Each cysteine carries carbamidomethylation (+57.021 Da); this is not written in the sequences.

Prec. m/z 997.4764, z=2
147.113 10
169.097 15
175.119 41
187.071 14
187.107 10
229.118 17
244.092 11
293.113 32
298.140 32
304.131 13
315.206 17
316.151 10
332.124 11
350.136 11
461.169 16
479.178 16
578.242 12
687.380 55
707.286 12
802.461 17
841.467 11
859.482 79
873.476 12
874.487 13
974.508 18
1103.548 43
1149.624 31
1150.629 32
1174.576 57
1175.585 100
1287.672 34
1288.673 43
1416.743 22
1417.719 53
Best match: EGYEVEIAEDGPGALAAFR
Match confidence: firm
Modifications: none | Chemical formula: C88H132N22O31 | Monoisotopic mass: 1992.9429 Da | Matched intensity: 52% | Protein: Response regulator transcription factor (NMQ05_13705, A0ACD4B3B3) | Location: 24-42 | Neutral mass: 1992.938 Da | Order not fixed by the main ion series: E1-G2, P12-F18
Peak assignments: {"y(1)": 175.119, "b(2)": 187.071, "internal EV": 229.118, "internal YE": 293.113, "b(3)-H2O": 332.124, "b(3)": 350.136, "b(4)-H2O": 461.169, "b(4)": 479.178, "b(5)": 578.242, "b(6)": 707.286, "y(8)": 802.461, "y(9)": 859.482, "y(10)": 974.508, "y(11)": 1103.548, "y(12)": 1174.576, "y(13)": 1287.672, "y(13) isotope": 1288.673}

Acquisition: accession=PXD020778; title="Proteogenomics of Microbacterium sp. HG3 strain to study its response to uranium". Species sampled: Microbacterium sp. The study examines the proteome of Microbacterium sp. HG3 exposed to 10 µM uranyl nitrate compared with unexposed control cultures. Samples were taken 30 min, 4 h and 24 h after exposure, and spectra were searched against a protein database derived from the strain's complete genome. Sample details: strain: HG3. Proteins were subjected to digestion with trypsin. Measurements were performed with Q Exactive HF as the instrument.